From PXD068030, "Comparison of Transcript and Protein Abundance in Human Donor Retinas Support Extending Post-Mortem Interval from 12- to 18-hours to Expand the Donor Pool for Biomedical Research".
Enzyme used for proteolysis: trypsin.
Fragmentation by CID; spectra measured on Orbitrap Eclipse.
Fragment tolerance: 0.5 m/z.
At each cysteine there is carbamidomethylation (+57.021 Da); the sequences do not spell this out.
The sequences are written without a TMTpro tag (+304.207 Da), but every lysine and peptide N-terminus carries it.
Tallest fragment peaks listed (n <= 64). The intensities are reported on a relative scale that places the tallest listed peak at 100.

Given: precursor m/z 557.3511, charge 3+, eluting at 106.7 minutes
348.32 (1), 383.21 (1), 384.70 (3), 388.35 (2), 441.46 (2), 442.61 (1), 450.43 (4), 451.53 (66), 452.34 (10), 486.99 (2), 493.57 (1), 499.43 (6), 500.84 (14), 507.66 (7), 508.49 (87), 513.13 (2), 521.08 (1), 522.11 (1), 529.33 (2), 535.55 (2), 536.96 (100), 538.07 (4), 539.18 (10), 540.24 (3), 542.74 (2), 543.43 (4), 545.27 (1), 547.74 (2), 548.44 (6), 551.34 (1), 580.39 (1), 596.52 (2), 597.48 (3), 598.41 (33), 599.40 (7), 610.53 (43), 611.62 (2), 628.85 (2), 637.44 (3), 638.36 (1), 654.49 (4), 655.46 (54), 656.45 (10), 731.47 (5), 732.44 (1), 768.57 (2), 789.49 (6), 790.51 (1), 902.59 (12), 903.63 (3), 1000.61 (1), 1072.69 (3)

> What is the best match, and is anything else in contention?
ELLELLGFK 0.99

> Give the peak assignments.
598.41 = y2 | 655.46 = y3 | 768.57 = y4 | 384.70 = y4 2+ | 789.49 = b4 | 902.59 = b5 | 508.49 = b6 2+ | 1072.69 = b7 | 536.96 = b7 2+ | 610.53 = b8 2+ | 637.44 = y3-H2O | 529.33 = b2-H2O | 499.43 = b6-H2O 2+ | 451.53 = y1 or b5 2+ | 599.40 = y2 iso1 | 638.36 = y3-H2O iso1 | 656.45 = y3 iso1 | 790.51 = b4 iso1 | 903.63 = b5 iso1

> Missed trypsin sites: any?
Zero missed sites.

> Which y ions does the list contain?
y2, y3 and y4.

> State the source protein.
Glutathione S-transferase C-terminal domain-containing protein (GSTCD, Q8NEC7), residues 125 to 133.